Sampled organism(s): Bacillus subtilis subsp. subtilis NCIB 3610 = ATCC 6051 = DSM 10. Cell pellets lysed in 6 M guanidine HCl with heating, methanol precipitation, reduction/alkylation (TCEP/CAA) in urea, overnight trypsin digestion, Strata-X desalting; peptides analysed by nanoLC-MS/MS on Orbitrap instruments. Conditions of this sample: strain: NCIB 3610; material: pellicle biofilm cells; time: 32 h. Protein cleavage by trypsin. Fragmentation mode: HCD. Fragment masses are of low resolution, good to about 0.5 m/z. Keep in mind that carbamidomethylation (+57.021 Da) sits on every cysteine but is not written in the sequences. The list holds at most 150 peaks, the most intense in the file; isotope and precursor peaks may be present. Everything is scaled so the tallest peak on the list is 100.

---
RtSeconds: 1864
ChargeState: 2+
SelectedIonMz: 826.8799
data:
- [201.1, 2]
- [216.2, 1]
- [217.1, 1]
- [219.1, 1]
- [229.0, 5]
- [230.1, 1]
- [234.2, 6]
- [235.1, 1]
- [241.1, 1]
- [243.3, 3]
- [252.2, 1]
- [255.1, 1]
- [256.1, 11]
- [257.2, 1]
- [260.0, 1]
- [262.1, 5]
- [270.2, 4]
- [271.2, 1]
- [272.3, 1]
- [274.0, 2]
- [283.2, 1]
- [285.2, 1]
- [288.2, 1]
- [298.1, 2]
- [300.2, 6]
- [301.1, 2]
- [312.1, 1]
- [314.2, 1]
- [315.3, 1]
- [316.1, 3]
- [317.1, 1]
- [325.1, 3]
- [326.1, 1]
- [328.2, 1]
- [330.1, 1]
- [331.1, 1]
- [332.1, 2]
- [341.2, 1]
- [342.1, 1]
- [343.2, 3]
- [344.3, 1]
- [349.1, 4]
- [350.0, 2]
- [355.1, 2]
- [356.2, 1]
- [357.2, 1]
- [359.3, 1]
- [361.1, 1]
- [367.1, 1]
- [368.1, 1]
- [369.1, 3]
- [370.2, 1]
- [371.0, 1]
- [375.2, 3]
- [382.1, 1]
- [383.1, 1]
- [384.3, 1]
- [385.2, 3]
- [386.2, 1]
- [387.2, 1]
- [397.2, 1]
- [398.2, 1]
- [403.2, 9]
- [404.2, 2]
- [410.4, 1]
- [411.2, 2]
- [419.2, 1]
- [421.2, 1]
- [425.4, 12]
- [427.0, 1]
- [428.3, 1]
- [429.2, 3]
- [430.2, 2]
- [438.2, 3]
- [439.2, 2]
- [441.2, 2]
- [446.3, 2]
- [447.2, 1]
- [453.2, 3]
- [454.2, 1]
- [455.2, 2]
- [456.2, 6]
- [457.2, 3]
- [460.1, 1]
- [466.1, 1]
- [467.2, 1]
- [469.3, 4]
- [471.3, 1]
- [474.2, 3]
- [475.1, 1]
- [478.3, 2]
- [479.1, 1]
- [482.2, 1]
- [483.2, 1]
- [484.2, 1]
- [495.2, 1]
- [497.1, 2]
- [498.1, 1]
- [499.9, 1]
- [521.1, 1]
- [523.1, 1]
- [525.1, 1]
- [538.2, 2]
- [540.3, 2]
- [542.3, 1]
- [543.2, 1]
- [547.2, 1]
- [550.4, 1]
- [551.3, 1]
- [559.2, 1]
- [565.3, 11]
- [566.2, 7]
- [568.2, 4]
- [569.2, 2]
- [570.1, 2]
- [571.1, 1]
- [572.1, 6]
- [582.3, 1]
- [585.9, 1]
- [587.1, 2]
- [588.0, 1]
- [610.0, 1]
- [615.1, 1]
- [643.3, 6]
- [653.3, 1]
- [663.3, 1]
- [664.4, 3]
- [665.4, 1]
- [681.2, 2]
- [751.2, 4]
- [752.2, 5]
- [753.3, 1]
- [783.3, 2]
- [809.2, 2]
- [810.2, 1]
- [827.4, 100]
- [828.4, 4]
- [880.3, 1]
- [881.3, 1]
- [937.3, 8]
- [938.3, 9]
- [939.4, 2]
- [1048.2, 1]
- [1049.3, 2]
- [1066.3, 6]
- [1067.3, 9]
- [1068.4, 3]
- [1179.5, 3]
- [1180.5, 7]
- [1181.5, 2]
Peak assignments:
234.2  y2
260.0  a3
270.2  b3-H2O
288.2  b3
349.1  y3
375.2  a4
385.2  b4-H2O
403.2  b4
404.2  b4 isotope
446.3  a5
456.2  b5-H2O
469.3  y9++
474.2  b5
478.3  y4
559.2  a6
565.3  y5
587.1  b6
664.4  y6
665.4  y6 isotope
751.2  y7
880.3  y8
937.3  y9
1066.3  y10
1179.5  y11
Candidates:
1. SSIDALEGESVSEDSK, high, 99%
Mods: none | Elemental formula: C66H109N17O32 | Mass error: +1.7 ppm | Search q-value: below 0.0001 | Source protein: Teichuronic acid biosynthesis protein TuaF (tuaF, O32269) | Taxon: Bacillus subtilis